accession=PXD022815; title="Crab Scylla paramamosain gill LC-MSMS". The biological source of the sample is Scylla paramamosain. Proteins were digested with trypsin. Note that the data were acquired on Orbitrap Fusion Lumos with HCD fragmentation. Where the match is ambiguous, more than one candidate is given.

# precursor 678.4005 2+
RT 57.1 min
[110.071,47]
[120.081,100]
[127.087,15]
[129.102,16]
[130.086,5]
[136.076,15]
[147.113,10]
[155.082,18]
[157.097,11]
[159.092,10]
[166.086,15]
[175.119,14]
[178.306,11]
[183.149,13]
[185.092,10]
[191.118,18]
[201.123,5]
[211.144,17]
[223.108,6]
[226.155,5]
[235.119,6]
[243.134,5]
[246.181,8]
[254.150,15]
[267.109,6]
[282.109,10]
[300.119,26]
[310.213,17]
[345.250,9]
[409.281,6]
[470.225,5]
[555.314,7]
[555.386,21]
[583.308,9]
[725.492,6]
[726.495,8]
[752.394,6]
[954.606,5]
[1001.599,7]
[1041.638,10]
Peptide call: AFPSDLGLPIVVK
Estimated probability: 90%
Precursor error: +0.3 ppm; Bond coverage: 5 of 12; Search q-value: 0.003; Measured neutral mass: 1354.786 Da; Peptide ends: one end was not made by the enzyme; Order taken from the database: A1-L6, G7-L8, P9-I10
Peak assignments: 147.113 [y1] | 246.181 [y2] | 345.250 [y3] | 555.386 [y5] | 725.492 [y7] | 129.102 [y1-H2O] | 130.086 [y1-NH3] | 191.118 [a2] | 282.109 [int(PSD-H2O)] | 300.119 [int(PSD)] | 310.213 [int(PIV)] | 409.281 [int(PIVV)] | 470.225 [int(PSDLG)] | 583.308 [int(PSDLGL)] | 120.081 [immonium F]